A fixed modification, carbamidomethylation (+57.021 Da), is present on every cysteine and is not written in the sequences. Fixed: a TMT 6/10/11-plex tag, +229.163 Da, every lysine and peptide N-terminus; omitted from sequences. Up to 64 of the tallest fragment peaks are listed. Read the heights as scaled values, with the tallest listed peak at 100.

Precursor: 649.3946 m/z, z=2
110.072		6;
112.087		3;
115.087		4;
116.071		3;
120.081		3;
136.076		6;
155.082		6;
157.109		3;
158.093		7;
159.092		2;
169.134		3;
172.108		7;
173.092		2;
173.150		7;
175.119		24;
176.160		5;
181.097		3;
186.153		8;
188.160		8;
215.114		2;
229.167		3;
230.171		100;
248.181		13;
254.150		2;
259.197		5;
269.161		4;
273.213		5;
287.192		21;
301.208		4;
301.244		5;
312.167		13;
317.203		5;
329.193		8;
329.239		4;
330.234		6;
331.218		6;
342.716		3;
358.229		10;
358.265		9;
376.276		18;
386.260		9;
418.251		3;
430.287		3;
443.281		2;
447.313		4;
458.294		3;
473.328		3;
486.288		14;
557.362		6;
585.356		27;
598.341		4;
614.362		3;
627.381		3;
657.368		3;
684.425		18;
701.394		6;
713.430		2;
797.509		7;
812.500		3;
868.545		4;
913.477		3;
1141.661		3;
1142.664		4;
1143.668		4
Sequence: GAQVVIATPGR
Match confidence: confident
Chemical formula: C54[13C]4H101N16[15N]O16 | Precursor error: +2.3 ppm | Protein: RNA helicase (EMIHUDRAFT_70141, R1FST1) | Species: Emiliania huxleyi
Peak labels:
110.072		6 "unassigned";
112.087		3 "R-NH3 immonium";
115.087		4 "unassigned";
116.071		3 "unassigned";
120.081		3 "unassigned";
136.076		6 "unassigned";
155.082		6 "unassigned";
157.109		3 "y1-H2O";
158.093		7 "y1-NH3";
159.092		2 "unassigned";
169.134		3 "unassigned";
172.108		7 "unassigned";
173.092		2 "unassigned";
173.150		7 "unassigned";
175.119		24 "y1";
176.160		5 "unassigned";
181.097		3 "unassigned";
186.153		8 "unassigned";
188.160		8 "unassigned";
215.114		2 "y2-NH3";
229.167		3 "unassigned";
230.171		100 "tag ion";
248.181		13 "unassigned";
254.150		2 "unassigned";
259.197		5 "a1";
269.161		4 "unassigned";
273.213		5 "unassigned";
287.192		21 "b1";
301.208		4 "unassigned";
301.244		5 "unassigned";
312.167		13 "y3-NH3";
317.203		5 "unassigned";
329.193		8 "y3";
329.239		4 "unassigned";
330.234		6 "a2";
331.218		6 "unassigned";
342.716		3 "unassigned";
358.229		10 "b2";
358.265		9 "unassigned";
376.276		18 "unassigned";
386.260		9 "unassigned";
418.251		3 "unassigned";
430.287		3 "unassigned";
443.281		2 "unassigned";
447.313		4 "unassigned";
458.294		3 "a3";
473.328		3 "unassigned";
486.288		14 "b3";
557.362		6 "a4";
585.356		27 "b4";
598.341		4 "unassigned";
614.362		3 "y6";
627.381		3 "unassigned";
657.368		3 "unassigned";
684.425		18 "b5";
701.394		6 "unassigned";
713.430		2 "y7";
797.509		7 "b6";
812.500		3 "y8";
868.545		4 "b7";
913.477		3 "unassigned";
1141.661		3 "unassigned";
1142.664		4 "unassigned";
1143.668		4 "unassigned"

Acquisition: The sample is from Emiliania huxleyi. Proteins were cut into peptides with trypsin. Measured on Q Exactive HF (HCD).